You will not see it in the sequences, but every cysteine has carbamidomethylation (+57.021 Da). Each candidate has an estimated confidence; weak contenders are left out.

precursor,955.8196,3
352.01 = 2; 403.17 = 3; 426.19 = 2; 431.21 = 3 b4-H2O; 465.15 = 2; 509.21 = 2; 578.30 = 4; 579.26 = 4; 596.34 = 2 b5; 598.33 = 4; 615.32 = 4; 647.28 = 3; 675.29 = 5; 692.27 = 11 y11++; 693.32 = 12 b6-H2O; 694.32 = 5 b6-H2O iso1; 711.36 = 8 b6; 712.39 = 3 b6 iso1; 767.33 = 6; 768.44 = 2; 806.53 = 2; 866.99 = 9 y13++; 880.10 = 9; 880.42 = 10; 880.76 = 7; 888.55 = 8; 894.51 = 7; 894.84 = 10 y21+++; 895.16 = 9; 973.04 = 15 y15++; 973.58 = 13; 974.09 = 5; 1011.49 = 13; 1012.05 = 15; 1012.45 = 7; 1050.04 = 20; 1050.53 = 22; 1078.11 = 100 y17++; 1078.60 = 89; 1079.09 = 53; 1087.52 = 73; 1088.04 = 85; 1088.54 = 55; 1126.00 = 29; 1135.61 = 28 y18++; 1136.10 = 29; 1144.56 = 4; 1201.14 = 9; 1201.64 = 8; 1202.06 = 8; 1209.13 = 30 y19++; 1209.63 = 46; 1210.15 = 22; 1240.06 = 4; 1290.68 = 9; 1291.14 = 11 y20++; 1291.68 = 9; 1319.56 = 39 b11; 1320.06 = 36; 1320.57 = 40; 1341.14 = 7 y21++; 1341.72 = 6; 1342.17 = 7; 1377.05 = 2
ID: LATYFDPLPDWYEPLEQQRIDKK (confident, 99%)
Modifications: none
Chemical formula: C134H197N31O39
Theoretical neutral mass: 2864.4385 Da
Explained intensity: 26%
Bonds covered: 9 of 22
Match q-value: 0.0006

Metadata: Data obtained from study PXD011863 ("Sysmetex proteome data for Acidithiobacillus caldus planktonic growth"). Sample organism: Acidithiobacillus caldus. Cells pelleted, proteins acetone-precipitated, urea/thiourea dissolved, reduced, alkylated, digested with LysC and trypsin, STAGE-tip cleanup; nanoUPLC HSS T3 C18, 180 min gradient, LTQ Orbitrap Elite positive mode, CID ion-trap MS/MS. The sample: material: planktonic cells. The protease here was trypsin. Spectrometer: LTQ Orbitrap Elite. Low-resolution MS/MS; allow 0.5 m/z on fragment masses.